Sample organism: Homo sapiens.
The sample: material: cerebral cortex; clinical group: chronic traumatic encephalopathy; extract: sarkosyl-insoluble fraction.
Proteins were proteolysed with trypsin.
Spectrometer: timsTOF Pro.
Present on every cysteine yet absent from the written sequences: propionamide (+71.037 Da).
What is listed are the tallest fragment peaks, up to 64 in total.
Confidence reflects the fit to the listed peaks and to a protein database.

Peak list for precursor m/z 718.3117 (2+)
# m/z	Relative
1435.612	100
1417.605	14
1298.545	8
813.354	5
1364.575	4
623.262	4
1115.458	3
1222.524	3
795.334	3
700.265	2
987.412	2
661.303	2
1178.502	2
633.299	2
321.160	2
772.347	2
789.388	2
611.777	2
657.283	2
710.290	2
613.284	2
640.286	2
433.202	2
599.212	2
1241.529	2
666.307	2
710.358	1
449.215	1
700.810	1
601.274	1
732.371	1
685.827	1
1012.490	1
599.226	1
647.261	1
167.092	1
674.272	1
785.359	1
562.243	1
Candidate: HGTECTLCQCK
Posterior probability: 99%
Elemental formula: C56H94N18O20S3
Theoretical neutral mass: 1434.6054 Da
Error: +2.4 ppm
Share of listed intensity explained: 71%
Taxon: Homo sapiens
Residues the ladder does not order: T3-C5, C10-K11
What each peak is: a2 at 167.092, y2 at 321.160, y3 at 449.215, b5 at 599.226, y4 at 623.262, b6 at 700.265, a7 at 785.359, b7-H2O at 795.334, b7 at 813.354, b8 at 987.412, b9 at 1115.458, y9 at 1241.529, y10 at 1298.545, prec at 1435.612